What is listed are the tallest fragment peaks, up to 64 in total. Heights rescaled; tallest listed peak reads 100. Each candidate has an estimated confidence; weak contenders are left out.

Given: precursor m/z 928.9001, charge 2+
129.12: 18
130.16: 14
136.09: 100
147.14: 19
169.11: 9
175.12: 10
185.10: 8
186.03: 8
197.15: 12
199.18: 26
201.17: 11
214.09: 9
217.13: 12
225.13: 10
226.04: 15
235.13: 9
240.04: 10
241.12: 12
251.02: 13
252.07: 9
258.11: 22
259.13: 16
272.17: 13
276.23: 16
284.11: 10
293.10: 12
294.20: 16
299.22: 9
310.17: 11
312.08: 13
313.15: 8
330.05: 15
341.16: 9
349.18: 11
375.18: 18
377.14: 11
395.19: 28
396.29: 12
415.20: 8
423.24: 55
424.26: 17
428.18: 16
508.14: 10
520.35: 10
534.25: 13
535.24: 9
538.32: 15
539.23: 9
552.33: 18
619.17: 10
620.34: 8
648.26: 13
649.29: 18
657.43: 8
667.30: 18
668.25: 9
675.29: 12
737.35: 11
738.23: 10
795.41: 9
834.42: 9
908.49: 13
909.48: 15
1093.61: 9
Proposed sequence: [Gln->pyro-Glu]-QLS[Phospho]EENANLQEYVEK (prob. 99%)
PTMs: cyclisation to pyroglutamate on the N-terminus and phosphorylation on S3 | Molecular formula: C76H118N19O33P | Protein match: Microtubule-associated tumor suppressor candidate 2 homolog (Mtus2, Q3UHD3) | Location: 1284-1298
Peaks accounted for: {"y1-H2O": 129.12, "immonium Y": 136.09, "y1": 147.14, "a2": 197.15, "b2": 225.13, "y2": 276.23, "b3-H3PO4": 294.20, "y3 or b3-NH3": 375.18, "b4-H3PO4": 423.24, "b4-H3PO4 isotope": 424.26, "y4-H2O": 520.35, "y4": 538.32, "b5-H3PO4": 552.33, "y5": 667.30, "y5 isotope": 668.25, "b7-H3PO4": 737.35, "y6": 795.41, "y7": 908.49, "y9": 1093.61}

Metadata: This one is from Mus musculus. The instrument in this experiment was Orbitrap Fusion Lumos. MS2 resolution: low (0.5 m/z tolerance).